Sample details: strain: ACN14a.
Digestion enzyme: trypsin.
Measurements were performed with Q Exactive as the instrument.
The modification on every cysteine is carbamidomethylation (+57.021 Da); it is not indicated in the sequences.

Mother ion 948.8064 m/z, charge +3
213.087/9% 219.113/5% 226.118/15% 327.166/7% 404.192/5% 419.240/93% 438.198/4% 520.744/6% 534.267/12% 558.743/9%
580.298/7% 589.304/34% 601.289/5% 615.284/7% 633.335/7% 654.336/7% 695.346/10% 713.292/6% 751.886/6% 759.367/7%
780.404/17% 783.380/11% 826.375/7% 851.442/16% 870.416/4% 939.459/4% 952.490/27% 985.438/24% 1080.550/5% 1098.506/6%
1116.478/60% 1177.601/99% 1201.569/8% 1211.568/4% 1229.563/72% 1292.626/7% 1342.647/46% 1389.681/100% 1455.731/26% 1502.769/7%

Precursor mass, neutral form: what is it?
Result 2843.397 Da; calc: (m/z − 1.00728) × 3.

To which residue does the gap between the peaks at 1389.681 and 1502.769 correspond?
With a residue mass of 113.084, leucine or isoleucine (L/I) matches the gap of 113.088.

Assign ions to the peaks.
419.240 -> y3 +PFR, 534.267 -> y4 +D, 633.335 -> y5 +V, 780.404 -> y6 +F, 851.442 -> y7 +A, 952.490 -> y8 +T, 1080.550 -> y9 +Q, 1177.601 -> y10 +P, 589.304 -> y10++, 1292.626 -> y11 +D, 1389.681 -> y12 +P, 695.346 -> y12++, 1502.769 -> y13 +L, 751.886 -> y13++, 404.192 -> b4, 654.336 -> b6 +IH, 783.380 -> b7 +E, 870.416 -> b8 +S, 985.438 -> b9 +D, 1116.478 -> b10 +M, 558.743 -> b10++, 1229.563 -> b11 +L, 615.284 -> b11++, 1342.647 -> b12 +L, 1455.731 -> b13 +L, 580.298 -> y10-H2O++, 1201.569 -> a11, 213.087 -> internal PD, 219.113 -> internal AF, 226.118 -> internal PQ, 327.166 -> internal PQT, 438.198 -> internal PDPQ

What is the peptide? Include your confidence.
1) GFQAIHESDMLLLPDPQTAFVDPFR (99%)

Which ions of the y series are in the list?
y3, y4, y5, y6, y7, y8, y9, y10, y11, y12 and y13.

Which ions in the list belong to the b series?
b4, b6, b7, b8, b9, b10, b11, b12 and b13.

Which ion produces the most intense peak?
The signal at m/z 1389.681 corresponds to y12, namely the last 12 residues (PDPQTAFVDPFR), charge 1+.